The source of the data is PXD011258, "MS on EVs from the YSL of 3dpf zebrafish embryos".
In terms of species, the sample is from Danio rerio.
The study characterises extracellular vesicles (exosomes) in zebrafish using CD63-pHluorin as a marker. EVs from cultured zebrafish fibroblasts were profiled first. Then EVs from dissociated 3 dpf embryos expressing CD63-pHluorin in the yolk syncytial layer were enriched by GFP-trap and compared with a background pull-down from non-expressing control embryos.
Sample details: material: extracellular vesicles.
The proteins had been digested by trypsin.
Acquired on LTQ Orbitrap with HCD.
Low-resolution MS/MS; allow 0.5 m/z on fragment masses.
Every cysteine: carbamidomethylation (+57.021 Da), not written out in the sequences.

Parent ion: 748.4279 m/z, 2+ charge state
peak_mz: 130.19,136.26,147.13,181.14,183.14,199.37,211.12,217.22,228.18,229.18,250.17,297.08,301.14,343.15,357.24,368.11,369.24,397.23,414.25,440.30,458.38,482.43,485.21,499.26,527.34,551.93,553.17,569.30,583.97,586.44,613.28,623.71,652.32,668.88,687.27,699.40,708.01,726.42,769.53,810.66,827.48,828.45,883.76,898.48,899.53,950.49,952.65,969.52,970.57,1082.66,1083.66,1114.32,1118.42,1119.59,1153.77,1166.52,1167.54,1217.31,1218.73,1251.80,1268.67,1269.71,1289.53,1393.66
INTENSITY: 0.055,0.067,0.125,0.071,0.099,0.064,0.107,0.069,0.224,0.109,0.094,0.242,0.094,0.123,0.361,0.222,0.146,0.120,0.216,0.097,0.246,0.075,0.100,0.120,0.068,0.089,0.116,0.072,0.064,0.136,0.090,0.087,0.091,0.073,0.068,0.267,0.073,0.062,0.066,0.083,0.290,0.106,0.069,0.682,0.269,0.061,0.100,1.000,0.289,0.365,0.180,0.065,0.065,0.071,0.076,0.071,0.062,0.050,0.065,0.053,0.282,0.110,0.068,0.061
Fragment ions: 130.19 y1-NH3, 147.13 y1, 211.12 b2-NH3, 228.18 b2, 343.15 b3, 357.24 y3, 397.23 b4-NH3, 414.25 b4 or y7 2+, 440.30 y4-H2O, 458.38 y4, 485.21 y9 2+, 499.26 a5, 527.34 b5, 569.30 y5-NH3, 586.44 y5, 652.32 b7-NH3, 699.40 y6, 827.48 y7, 828.45 y7 M+1, 898.48 y8, 899.53 y8 M+1, 969.52 y9, 970.57 y9 M+1, 1082.66 y10, 1083.66 y10 M+1, 1153.77 y11, 1218.73 b12-H2O, 1251.80 y12-NH3, 1268.67 y12, 1269.71 y12 M+1
Rank 1: LNS[Formyl]ALAAQLQTPIK (0.90)
Elemental formula: C66H114N18O21 | Theoretical neutral mass: 1494.8406 Da | Matched intensity: 68% | Bonds covered: 11 of 13 | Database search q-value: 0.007 | Species: Danio rerio | Observed mass: 1494.841 Da